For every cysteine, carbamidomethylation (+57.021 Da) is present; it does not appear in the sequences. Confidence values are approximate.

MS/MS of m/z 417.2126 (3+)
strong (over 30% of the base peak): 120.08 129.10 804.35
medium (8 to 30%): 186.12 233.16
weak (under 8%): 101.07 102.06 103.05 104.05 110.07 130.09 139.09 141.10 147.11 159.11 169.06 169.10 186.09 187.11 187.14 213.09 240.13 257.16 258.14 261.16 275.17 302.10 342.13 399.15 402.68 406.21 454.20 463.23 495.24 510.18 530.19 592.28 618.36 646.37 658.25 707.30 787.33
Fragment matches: immonium Q (101.07), immonium E (102.06), immonium M (104.05), immonium F (120.08), y1-H2O (129.10), y1-NH3 (130.09), y1 (147.11), internal GK (186.12), internal PD (213.09), a2 (233.16), y2-H2O (257.16), y2-NH3 (258.14), b2 (261.16), y2 (275.17), internal DEG (302.10), internal PDE (342.13), internal PDEG (399.15), y7 2+ (402.68), y3 (406.21), y4 (463.23), y9 2+ (495.24), internal PDEGM (530.19), y5 (592.28), internal PDEGMQ (658.25), y6 (707.30), y7-NH3 (787.33), y7 (804.35)
First choice: FIGKPDEGMQK (prob. 0.99)
Elemental formula: C55H88N14O17S
Share of listed intensity explained: 88%
Order taken from the database: F1-I2, G3-K4

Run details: The proteins had been digested by trypsin. Recorded on Q Exactive.